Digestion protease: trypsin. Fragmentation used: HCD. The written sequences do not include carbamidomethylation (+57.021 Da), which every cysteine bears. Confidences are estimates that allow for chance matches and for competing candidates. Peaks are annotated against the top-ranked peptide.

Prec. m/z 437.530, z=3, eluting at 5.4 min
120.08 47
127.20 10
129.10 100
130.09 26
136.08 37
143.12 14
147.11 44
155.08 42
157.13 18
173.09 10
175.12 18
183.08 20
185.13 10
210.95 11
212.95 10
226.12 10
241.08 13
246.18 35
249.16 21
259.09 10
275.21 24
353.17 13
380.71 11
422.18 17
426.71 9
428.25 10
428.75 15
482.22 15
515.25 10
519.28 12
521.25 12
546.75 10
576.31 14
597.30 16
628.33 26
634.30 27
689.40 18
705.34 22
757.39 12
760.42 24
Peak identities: 147.11 -> y1, 275.21 -> y2, 519.28 -> y4, 634.30 -> y5, 705.34 -> y6, 353.17 -> y6++, 426.71 -> y7++, 129.10 -> y1-H2O, 130.09 -> y1-NH3, 482.22 -> y8-H2O++, 546.75 -> y9-H2O++, 183.08 -> b2-H2O, 173.09 -> a2, 120.08 -> imm(F)
Proposed sequence: EAEEFADEDKK (0.99)
Matched intensity: 46%
Bonds covered: 6 of 10